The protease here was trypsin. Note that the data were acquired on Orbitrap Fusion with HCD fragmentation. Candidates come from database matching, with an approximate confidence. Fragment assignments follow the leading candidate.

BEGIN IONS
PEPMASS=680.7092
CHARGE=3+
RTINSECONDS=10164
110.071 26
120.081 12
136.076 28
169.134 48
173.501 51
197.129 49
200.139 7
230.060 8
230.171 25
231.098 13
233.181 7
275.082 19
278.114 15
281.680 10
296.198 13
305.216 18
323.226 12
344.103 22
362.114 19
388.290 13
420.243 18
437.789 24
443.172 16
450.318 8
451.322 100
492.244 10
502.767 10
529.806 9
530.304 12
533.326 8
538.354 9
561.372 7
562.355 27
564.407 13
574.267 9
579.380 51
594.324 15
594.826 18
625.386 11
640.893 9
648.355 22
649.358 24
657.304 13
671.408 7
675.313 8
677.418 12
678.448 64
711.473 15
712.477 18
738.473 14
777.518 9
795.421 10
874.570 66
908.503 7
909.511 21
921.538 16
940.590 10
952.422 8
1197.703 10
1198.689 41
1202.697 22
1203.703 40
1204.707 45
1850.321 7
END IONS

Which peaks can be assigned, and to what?
451.322 [y1 +K[TMTpro]], 579.380 [y2 +Q], 678.448 [y3 +V], 777.518 [y4 +V], 874.570 [y5 +P], 437.789 [y5 2+], 275.082 [b2 +C[Carbamidomethyl]N], 362.114 [b3 +S], 574.267 [b5 +VL], 675.313 [b6 +T], 952.422 [b8 +YN], 561.372 [y2-H2O], 562.355 [y2-NH3], 281.680 [y2-NH3 2+], 344.103 [b3-H2O], 443.172 [b4-H2O], 657.304 [b6-H2O], 296.198 [internal-PVV], 492.244 [internal-LTYN], 136.076 [Imm-Y], 305.216 [cleaved tag]

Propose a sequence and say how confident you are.
C[Carbamidomethyl]NSVLTYNLTPVVQK[TMTpro]
Confidence: very strong

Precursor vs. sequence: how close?
By calculation the m/z is 680.7088, which means an error of +0.6 ppm.

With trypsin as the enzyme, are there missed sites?
No missed sites.